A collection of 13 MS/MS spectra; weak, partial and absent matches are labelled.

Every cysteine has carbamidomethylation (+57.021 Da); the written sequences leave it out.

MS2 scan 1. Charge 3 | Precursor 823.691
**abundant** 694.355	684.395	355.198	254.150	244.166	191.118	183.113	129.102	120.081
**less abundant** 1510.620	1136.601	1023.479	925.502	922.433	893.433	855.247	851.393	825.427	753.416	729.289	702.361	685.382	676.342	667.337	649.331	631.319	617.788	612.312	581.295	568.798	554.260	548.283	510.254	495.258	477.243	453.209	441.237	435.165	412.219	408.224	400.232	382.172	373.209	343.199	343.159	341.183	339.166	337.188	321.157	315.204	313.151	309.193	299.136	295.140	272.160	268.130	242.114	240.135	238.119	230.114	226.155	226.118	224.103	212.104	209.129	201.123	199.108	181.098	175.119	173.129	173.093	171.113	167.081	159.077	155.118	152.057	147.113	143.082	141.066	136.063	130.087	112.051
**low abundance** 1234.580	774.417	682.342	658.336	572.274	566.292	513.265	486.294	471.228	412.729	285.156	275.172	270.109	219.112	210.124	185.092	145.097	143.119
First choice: LSAASTAT[Phospho]PSAVAS[Phospho]ATAS[Phospho]PTLEPK (prob. 0.65) / LSAASTATPS[Phospho]AVAS[Phospho]ATAS[Phospho]PTLEPK (prob. 0.20) / LSAAST[Phospho]ATPSAVAS[Phospho]ATAS[Phospho]PTLEPK (prob. 0.05)
These differ only in where the modification sits.
Matched peaks, assuming the first: 147.113 is y(1) +K; 244.166 is y(2) +P; 373.209 is y(3) +E; 486.294 is y(4) +L; 684.395 is y(6) +PT; 851.393 is y(7) +S[Phospho]; 922.433 is y(8) +A; 1023.479 is y(9) +T; 201.123 is b(2) +LS; 272.160 is b(3) +A; 343.199 is b(4) +A; 129.102 is y(1)-H2O; 130.087 is y(1)-NH3; 226.155 is y(2)-H2O; 355.198 is y(3)-H2O; 753.416 is y(7)-H3PO4; 412.729 is y(8)-H3PO4^2; 453.209 is y(8)-NH3^2; 925.502 is y(9)-H3PO4; 1234.580 is y(12)-H3PO4; 617.788 is y(12)-H3PO4^2; 183.113 is b(2)-H2O; 254.150 is b(3)-H2O; 412.219 is b(5)-H2O; 513.265 is b(6)-H2O; 173.129 is a(2); 315.204 is a(4); 212.104 is int. SAA-H2O; 230.114 is int. SAA; 441.237 is int. PTLE

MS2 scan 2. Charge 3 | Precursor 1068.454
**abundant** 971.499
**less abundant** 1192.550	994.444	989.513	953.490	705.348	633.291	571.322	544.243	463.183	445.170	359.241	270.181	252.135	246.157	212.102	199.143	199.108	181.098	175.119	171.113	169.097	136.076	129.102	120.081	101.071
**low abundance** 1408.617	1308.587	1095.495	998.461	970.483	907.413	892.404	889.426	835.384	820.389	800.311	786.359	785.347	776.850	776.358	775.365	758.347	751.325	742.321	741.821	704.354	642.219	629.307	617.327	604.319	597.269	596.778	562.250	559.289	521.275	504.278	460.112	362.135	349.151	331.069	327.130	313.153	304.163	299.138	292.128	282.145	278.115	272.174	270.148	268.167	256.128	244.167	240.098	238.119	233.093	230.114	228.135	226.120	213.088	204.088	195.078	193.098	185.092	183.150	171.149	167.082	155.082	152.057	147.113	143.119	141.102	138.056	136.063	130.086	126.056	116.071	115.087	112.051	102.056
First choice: S[Phospho]YETVASASGSDPLGYQTDPTSSDNSSIER isolated at M+2 (prob. 0.98)
Matched peaks: 175.119 is y(1) +R; 304.163 is y(2) +E; 504.278 is y(4) +SI; 705.348 is y(6) +NS; 820.389 is y(7) +D; 907.413 is y(8) +S; 994.444 is y(9) +S; 1095.495 is y(10) +T; 1192.550 is y(11) +P; 596.778 is y(11)^2; 1408.617 is y(13) +TD; 331.069 is b(2) +S[Phospho]Y; 460.112 is b(3) +E; 233.093 is b(2)-H3PO4; 362.135 is b(3)-H3PO4; 463.183 is b(4)-H3PO4; 562.250 is b(5)-H3PO4; 642.219 is b(5)-H2O; 633.291 is b(6)-H3PO4; 212.102 is int. ASA-H2O; 230.114 is int. ASA; 268.167 is int. PLG; 349.151 is int. GYQ; 559.289 is int. PLGYQ; 101.071 is Imm-Q; 102.056 is Imm-E; 136.076 is Imm-Y

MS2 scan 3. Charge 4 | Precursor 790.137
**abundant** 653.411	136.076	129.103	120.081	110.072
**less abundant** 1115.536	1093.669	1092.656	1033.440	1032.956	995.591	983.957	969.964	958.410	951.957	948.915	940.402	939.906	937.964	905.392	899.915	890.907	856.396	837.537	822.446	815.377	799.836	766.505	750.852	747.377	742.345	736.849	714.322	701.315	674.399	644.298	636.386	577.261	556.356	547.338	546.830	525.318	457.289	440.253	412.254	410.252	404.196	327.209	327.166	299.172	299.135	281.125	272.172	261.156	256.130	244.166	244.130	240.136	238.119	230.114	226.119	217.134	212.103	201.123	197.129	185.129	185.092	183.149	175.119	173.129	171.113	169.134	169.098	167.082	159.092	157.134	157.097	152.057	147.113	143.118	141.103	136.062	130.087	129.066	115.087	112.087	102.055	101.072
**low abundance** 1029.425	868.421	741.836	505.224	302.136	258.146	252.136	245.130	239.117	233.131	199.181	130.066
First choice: NSM[Oxidation]RPAT[Phospho]ESREGSVPNSPAPSAALPVGRPK isolated at M+1 (prob. 0.30) / NSM[Oxidation]RPATES[Phospho]REGSVPNSPAPSAALPVGRPK isolated at M+1 (prob. 0.25) / NSM[Oxidation]RPATESREGS[Phospho]VPNSPAPSAALPVGRPK isolated at M+1 (prob. 0.20) / NS[Phospho]M[Oxidation]RPATESREGSVPNSPAPSAALPVGRPK isolated at M+1 (prob. 0.10)
These differ only in where the modification sits.
Matched peaks, assuming the first: 147.113 is y(1) +K; 244.166 is y(2) +P; 457.289 is y(4) +GR; 556.356 is y(5) +V; 653.411 is y(6) +P; 327.209 is y(6)^2; 766.505 is y(7) +L; 837.537 is y(8) +A; 995.591 is y(10) +SA; 1092.656 is y(11) +P; 546.830 is y(11)^2; 674.399 is y(14)^2 +SPA; 505.224 is b(4); 799.836 is b(14)^2; 905.392 is b(16)^2 +PN; 948.915 is b(17)^2 +S; 1032.956 is b(19)^2 +PA; 129.103 is y(1)-H2O; 130.087 is y(1)-NH3; 440.253 is y(4)-NH3; 636.386 is y(6)-NH3; 701.315 is b(13)-H3PO4^2; 750.852 is b(14)-H3PO4^2; 856.396 is b(16)-H3PO4^2; 899.915 is b(17)-H3PO4^2; 939.906 is b(17)-H2O^2; 940.402 is b(17)-NH3^2; 983.957 is b(19)-H3PO4^2; 212.103 is int. SAA-H2O; 226.119 is int. GSV-H2O; 230.114 is int. SAA; 238.119 is int. SPA-H2O; 244.130 is int. GSV; 256.130 is int. SPA; 281.125 is int. PNS-H2O; 299.135 is int. PNS; 327.166 is int. APSA; 410.252 is int. PVGR; 102.055 is Imm-E; 112.087 is Imm-R-NH3; 1093.669 is y(11)+i

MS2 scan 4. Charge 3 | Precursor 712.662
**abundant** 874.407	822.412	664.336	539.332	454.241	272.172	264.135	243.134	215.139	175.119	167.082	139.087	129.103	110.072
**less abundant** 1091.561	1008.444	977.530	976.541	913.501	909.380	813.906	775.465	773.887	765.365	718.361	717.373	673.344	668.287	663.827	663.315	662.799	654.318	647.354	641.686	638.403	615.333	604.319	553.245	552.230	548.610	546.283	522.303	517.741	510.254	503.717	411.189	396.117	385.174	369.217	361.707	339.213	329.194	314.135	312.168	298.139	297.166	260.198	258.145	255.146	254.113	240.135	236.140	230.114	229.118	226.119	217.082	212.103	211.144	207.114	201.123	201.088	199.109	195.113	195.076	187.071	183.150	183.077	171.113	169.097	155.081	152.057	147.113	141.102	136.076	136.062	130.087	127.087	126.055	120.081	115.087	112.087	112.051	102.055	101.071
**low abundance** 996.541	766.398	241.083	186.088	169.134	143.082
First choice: LDSPPPT[Phospho]DAAN[Deamidated]SNHVPLGPR (prob. 0.80) / LDSPPPT[Phospho]DAANSN[Deamidated]HVPLGPR (prob. 0.10)
Matched peaks, assuming the first: 175.119 is y(1) +R; 272.172 is y(2) +P; 329.194 is y(3) +G; 539.332 is y(5) +PL; 638.403 is y(6) +V; 775.465 is y(7) +H; 976.541 is y(9) +SN; 1091.561 is y(10) +N[Deamidated]; 546.283 is y(10)^2; 229.118 is b(2) +LD; 510.254 is b(5) +SPP; 255.146 is y(2)-NH3; 312.168 is y(3)-NH3; 522.303 is y(5)-NH3; 298.139 is b(3)-H2O; 201.123 is a(2); 110.072 is Imm-H; 112.087 is Imm-R-NH3

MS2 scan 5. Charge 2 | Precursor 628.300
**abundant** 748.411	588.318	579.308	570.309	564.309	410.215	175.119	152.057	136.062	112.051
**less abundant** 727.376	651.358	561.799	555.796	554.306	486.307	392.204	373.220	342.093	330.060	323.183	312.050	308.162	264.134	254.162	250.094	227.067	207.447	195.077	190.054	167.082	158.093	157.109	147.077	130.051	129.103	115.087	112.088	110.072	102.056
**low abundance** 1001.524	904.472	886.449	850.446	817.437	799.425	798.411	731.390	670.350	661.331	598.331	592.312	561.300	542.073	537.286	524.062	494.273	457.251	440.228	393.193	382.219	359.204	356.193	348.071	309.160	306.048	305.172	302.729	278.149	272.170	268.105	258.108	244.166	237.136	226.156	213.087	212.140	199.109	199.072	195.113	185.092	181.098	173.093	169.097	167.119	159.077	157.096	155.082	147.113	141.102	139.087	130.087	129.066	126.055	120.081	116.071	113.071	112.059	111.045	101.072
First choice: RPSS[Phospho]PPPPGGAR (prob. 0.75) / RPS[Phospho]SPPPPGGAR (prob. 0.20)
These differ only in where the modification sits.
Matched peaks, assuming the first: 175.119 is y(1) +R; 457.251 is y(5); 554.306 is y(6) +P; 651.358 is y(7) +P; 748.411 is y(8) +P; 254.162 is b(2) +RP; 157.109 is y(1)-H2O; 158.093 is y(1)-NH3; 440.228 is y(5)-NH3; 731.390 is y(8)-NH3; 817.437 is y(9)-H3PO4; 904.472 is y(10)-H3PO4; 1001.524 is y(11)-H3PO4; 237.136 is b(2)-NH3; 323.183 is b(3)-H2O; 410.215 is b(4)-H3PO4; 579.308 is prec-H3PO4^2; 112.088 is Imm-R-NH3

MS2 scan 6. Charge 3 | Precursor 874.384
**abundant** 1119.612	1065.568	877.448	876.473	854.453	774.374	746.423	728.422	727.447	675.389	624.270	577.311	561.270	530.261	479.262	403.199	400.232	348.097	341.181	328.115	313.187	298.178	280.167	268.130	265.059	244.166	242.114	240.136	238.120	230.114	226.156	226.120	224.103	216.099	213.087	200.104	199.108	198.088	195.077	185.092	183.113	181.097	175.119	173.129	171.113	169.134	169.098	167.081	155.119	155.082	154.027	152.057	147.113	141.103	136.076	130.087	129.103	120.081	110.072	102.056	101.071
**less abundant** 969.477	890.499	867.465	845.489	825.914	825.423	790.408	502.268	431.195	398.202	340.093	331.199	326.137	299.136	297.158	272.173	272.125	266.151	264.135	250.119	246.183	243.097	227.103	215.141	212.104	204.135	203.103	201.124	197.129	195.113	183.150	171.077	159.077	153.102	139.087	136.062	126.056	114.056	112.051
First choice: GGTPTDISFDHNS[Phospho]ELDPTQQPQR isolated at M+1 (prob. 0.35) / GGTPTDIS[Phospho]FDHNSELDPTQQPQR isolated at M+1 (prob. 0.10)
These differ only in where the modification sits.
Matched peaks, assuming the first: 175.119 is y(1) +R; 400.232 is y(3) +PQ; 854.453 is y(7); 969.477 is y(8) +D; 216.099 is b(3) +GGT; 198.088 is b(3)-H2O; 101.071 is Imm-Q; 102.056 is Imm-E; 110.072 is Imm-H; 120.081 is Imm-F

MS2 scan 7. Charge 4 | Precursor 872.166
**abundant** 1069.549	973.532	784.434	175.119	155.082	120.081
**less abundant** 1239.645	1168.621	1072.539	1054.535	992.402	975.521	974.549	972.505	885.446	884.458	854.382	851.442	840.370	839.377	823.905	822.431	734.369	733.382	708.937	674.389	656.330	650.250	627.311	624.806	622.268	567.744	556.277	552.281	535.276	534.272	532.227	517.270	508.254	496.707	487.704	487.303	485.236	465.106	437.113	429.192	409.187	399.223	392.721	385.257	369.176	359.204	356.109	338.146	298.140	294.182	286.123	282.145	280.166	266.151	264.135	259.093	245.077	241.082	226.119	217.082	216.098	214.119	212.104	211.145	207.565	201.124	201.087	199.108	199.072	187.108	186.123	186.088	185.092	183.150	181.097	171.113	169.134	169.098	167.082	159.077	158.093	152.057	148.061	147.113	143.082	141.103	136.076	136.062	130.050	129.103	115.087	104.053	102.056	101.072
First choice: NGT[Phospho]TPVPTSGAAAAPN[Deamidated]GTGAGSNTLAVPGMPAEAIQR (prob. 0.40) / NGTT[Phospho]PVPTSGAAAAPNGTGAGSNTLAVPGMPAEAIQR isolated at M+1 (prob. 0.30) / NGT[Phospho]TPVPTSGAAAAPNGTGAGSN[Deamidated]TLAVPGMPAEAIQR (prob. 0.10) / NGT[Phospho]TPVPTSGAAAAPNGTGAGSNTLAVPGMPAEAIQR isolated at M+1 (prob. 0.10)
Matched peaks, assuming the first: 175.119 is y(1) +R; 487.303 is y(4) +AIQ; 784.434 is y(7) +PAE; 392.721 is y(7)^2; 972.505 is y(9) +GM; 1069.549 is y(10) +P; 535.276 is y(10)^2; 1168.621 is y(11) +V; 1239.645 is y(12) +A; 650.250 is b(6); 992.402 is b(10); 158.093 is y(1)-NH3; 437.113 is b(4)-NH3; 552.281 is b(6)-H3PO4; 186.088 is int. GAG; 214.119 is int. AAA; 216.098 is int. SGA; 286.123 is int. PGM; 294.182 is int. PVP; 298.140 is int. PAE; 369.176 is int. PAEA; 485.236 is int. PTSGAA; 101.072 is Imm-Q; 102.056 is Imm-E; 104.053 is Imm-M

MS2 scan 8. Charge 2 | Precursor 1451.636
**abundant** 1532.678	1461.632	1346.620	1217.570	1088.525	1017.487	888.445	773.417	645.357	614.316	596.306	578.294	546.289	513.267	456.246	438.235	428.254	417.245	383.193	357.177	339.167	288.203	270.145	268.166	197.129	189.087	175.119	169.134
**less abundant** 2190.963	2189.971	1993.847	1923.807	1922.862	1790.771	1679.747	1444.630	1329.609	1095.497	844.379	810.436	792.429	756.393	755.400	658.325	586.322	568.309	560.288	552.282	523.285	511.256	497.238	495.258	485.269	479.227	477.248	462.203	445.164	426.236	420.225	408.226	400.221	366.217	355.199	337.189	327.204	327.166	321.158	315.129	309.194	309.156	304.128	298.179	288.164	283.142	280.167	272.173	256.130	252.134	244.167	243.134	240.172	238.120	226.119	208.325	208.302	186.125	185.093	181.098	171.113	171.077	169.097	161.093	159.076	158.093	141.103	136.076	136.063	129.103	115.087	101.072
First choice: TSVS[Phospho]VGTPVADQFADEEAEDQVEELR isolated at M+1 (prob. 0.65) / TSVSVGT[Phospho]PVADQFADEEAEDQVEELR isolated at M+1 (prob. 0.30)
These differ only in where the modification sits.
Matched peaks, assuming the first: 175.119 is y(1) +R; 288.203 is y(2) +L; 417.245 is y(3) +E; 546.289 is y(4) +E; 645.357 is y(5) +V; 773.417 is y(6) +Q; 888.445 is y(7) +D; 1017.487 is y(8) +E; 1088.525 is y(9) +A; 1217.570 is y(10) +E; 1346.620 is y(11) +E; 1461.632 is y(12) +D; 1532.678 is y(13) +A; 1679.747 is y(14) +F; 1993.847 is y(17) +ADQ; 2189.971 is y(19) +PV; 1095.497 is y(19)^2; 189.087 is b(2) +TS; 158.093 is y(1)-NH3; 400.221 is y(3)-NH3; 755.400 is y(6)-H2O; 756.393 is y(6)-NH3; 1790.771 is y(15)-NH3; 171.077 is b(2)-H2O; 270.145 is b(3)-H2O; 357.177 is b(4)-H3PO4; 456.246 is b(5)-H3PO4; 513.267 is b(6)-H3PO4; 614.316 is b(7)-H3PO4; 810.436 is b(9)-H3PO4; 161.093 is a(2); 159.076 is int. GT; 169.134 is int. PV-CO; 171.113 is int. VA; 197.129 is int. PV; 238.120 is int. GTP-H2O; 243.134 is int. EL; 256.130 is int. GTP; 268.166 is int. PVA; 280.167 is int. TPV-H2O; 298.179 is int. TPV; 315.129 is int. ADQ; 355.199 is int. VGTP; 383.193 is int. PVAD; 658.325 is int. PVADQF; 101.072 is Imm-Q; 2190.963 is y(19)+i

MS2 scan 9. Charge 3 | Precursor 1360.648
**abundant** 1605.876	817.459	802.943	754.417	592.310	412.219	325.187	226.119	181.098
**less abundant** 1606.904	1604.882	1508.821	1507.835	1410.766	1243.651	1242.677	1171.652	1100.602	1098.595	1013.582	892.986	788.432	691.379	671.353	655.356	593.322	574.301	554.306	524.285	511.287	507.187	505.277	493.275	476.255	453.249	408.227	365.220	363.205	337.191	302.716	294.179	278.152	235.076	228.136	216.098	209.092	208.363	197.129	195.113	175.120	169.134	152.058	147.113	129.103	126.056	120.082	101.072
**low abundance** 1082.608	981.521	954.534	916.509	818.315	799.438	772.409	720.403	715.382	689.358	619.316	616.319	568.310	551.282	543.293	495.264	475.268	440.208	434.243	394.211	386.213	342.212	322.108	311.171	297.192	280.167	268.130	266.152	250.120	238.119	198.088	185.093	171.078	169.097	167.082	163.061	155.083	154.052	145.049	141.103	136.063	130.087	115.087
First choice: SM[Oxidation]SGQSFDDVFGPSLNVPVQS[Phospho]PTPPPAAASPVPQVQAFK isolated at M+2 (prob. 0.50) / SM[Oxidation]SGQSFDDVFGPSLNVPVQSPT[Phospho]PPPAAASPVPQVQAFK isolated at M+2 (prob. 0.35)
These differ only in where the modification sits.
Matched peaks, assuming the first: 147.113 is y(1) +K; 294.179 is y(2) +F; 365.220 is y(3) +A; 493.275 is y(4) +Q; 720.403 is y(6) +QV; 817.459 is y(7) +P; 916.509 is y(8) +V; 1013.582 is y(9) +P; 1100.602 is y(10) +S; 1171.652 is y(11) +A; 1242.677 is y(12) +A; 1410.766 is y(14) +PA; 1507.835 is y(15) +P; 754.417 is y(15)^2; 1604.882 is y(16) +P; 802.943 is y(16)^2; 235.076 is b(2) +SM[Oxidation]; 322.108 is b(3) +S; 507.187 is b(5) +GQ; 129.103 is y(1)-H2O; 130.087 is y(1)-NH3; 475.268 is y(4)-H2O; 476.255 is y(4)-NH3; 1082.608 is y(10)-H2O; 892.986 is y(18)-H2O^2; 1098.595 is y(22)-H3PO4^2; 171.078 is b(2)-CH4SO; 266.152 is int. PPA; 311.171 is int. NVP; 325.187 is int. PVQ; 363.205 is int. PPPA; 408.227 is int. PPAAA; 412.219 is int. PSLN; 434.243 is int. PPPAA; 453.249 is int. PQVQ; 505.277 is int. PPPAAA; 511.287 is int. PSLNV; 524.285 is int. PQVQA; 671.353 is int. PQVQAF; 101.072 is Imm-Q; 120.082 is Imm-F; 1605.876 is y(16)+i

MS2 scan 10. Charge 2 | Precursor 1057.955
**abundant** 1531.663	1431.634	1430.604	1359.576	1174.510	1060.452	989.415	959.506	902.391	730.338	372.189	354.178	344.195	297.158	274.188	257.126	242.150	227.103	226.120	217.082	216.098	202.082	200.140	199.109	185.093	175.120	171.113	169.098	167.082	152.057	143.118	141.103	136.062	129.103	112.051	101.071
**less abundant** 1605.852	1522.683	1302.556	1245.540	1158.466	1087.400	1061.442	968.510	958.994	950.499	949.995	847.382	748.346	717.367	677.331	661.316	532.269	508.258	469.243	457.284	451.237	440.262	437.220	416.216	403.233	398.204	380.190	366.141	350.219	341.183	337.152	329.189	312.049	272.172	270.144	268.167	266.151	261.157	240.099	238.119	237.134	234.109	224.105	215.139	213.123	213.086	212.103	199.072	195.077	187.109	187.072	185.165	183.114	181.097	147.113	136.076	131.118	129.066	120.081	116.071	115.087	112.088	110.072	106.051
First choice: GIGGSLTAGGANASGDS[Phospho]EEEVR isolated at M+1 (prob. 0.95)
Matched peaks: 175.120 is y(1) +R; 274.188 is y(2) +V; 403.233 is y(3) +E; 532.269 is y(4) +E; 661.316 is y(5) +E; 1087.400 is y(9); 171.113 is b(2) +GI; 372.189 is b(5) +GGS; 730.338 is y(6)-H3PO4; 902.391 is y(8)-H3PO4; 989.415 is y(9)-H3PO4; 1060.452 is y(10)-H3PO4; 1174.510 is y(11)-H3PO4; 1245.540 is y(12)-H3PO4; 1302.556 is y(13)-H3PO4; 1359.576 is y(14)-H3PO4; 1430.604 is y(15)-H3PO4; 1531.663 is y(16)-H3PO4; 354.178 is b(5)-H2O; 143.118 is a(2); 200.140 is a(3); 344.195 is a(5); 202.082 is int. GGS; 216.098 is int. ASG; 257.126 is int. ANA; 112.088 is Imm-R-NH3

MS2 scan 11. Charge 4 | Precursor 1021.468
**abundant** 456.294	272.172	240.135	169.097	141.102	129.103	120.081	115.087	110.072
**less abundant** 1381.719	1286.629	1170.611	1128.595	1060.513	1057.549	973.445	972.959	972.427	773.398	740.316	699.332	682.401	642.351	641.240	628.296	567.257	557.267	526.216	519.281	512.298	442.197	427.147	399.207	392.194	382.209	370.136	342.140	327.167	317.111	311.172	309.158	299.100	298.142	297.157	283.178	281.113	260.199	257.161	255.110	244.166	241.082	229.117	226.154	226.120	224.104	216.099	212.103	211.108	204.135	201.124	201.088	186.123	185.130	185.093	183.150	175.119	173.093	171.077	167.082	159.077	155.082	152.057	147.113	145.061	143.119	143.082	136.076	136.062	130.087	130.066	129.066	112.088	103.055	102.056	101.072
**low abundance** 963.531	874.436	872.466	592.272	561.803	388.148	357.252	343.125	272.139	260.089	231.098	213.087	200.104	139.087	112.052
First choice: SGDGASGFGPSTGNLHEY[Phospho]GQHGQQLHPNINAVMADAPLR isolated at M+2 (prob. 0.60) / SGDGAS[Phospho]GFGPSTGNLHEYGQHGQQLHPNINAVMADAPLR isolated at M+2 (prob. 0.10) / SGDGASGFGPS[Phospho]TGNLHEYGQHGQQLHPNINAVMADAPLR isolated at M+2 (prob. 0.10)
These differ only in where the modification sits.
Matched peaks, assuming the first: 175.119 is y(1) +R; 456.294 is y(4) +APL; 642.351 is y(6) +AD; 773.398 is y(7) +M; 872.466 is y(8) +V; 1057.549 is y(10) +NA; 1381.719 is y(13) +PNI; 145.061 is b(2) +SG; 260.089 is b(3) +D; 317.111 is b(4) +G; 388.148 is b(5) +A; 299.100 is b(4)-H2O; 370.136 is b(5)-H2O; 216.099 is int. GAS; 101.072 is Imm-Q; 102.056 is Imm-E; 110.072 is Imm-H; 112.088 is Imm-R-NH3; 120.081 is Imm-F; 136.076 is Imm-Y

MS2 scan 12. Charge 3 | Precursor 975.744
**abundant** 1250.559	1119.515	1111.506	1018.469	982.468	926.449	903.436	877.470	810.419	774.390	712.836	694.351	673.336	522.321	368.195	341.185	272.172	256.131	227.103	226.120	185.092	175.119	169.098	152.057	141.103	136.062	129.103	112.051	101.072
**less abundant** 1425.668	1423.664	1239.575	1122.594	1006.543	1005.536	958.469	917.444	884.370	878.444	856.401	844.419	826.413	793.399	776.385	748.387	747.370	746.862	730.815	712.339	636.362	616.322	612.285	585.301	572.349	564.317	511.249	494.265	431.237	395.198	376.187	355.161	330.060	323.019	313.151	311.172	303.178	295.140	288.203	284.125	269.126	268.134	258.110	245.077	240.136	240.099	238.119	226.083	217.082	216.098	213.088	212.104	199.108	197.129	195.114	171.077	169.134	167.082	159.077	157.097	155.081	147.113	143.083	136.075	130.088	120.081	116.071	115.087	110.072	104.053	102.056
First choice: VGAGT[Phospho]PVTSDAVSDAS[Phospho]VMTDETGGQQQR isolated at M+1 (prob. 0.40) / VGAGT[Phospho]PVTSDAVS[Phospho]DASVMTDETGGQQQR isolated at M+1 (prob. 0.25) / VGAGT[Phospho]PVTS[Phospho]DAVSDASVMTDETGGQQQR isolated at M+1 (prob. 0.15) / VGAGT[Phospho]PVT[Phospho]SDAVSDASVMTDETGGQQQR isolated at M+1 (prob. 0.05)
These differ only in where the modification sits.
Matched peaks, assuming the first: 175.119 is y(1) +R; 303.178 is y(2) +Q; 431.237 is y(3) +Q; 616.322 is y(5) +GQ; 673.336 is y(6) +G; 774.390 is y(7) +T; 903.436 is y(8) +E; 1018.469 is y(9) +D; 1119.515 is y(10) +T; 1250.559 is y(11) +M; 157.097 is b(2) +VG; 368.195 is b(5)-H3PO4; 564.317 is b(7)-H3PO4; 1239.575 is b(14)-H3PO4; 129.103 is a(2); 216.098 is int. TGG; 101.072 is Imm-Q; 102.056 is Imm-E; 104.053 is Imm-M

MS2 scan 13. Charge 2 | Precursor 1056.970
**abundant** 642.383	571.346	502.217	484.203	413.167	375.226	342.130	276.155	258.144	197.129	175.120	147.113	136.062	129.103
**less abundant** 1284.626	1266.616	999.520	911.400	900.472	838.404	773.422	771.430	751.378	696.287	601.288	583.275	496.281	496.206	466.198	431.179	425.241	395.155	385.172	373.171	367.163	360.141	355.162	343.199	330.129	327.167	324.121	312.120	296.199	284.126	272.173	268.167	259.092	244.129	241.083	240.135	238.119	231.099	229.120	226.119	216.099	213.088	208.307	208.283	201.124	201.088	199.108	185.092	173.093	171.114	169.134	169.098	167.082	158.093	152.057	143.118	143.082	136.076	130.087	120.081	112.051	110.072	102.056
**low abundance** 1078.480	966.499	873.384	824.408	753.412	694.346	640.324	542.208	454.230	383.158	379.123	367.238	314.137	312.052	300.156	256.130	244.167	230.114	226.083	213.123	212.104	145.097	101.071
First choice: unidentified

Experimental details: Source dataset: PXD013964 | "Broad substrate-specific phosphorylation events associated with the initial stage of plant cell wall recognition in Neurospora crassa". The biological source of the sample is Neurospora crassa. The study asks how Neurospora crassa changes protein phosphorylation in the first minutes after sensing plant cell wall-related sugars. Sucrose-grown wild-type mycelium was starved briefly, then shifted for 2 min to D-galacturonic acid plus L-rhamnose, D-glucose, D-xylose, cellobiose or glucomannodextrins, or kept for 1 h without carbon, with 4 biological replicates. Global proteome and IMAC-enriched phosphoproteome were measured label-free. Proteins were digested with trypsin. MS/MS acquired on Q Exactive.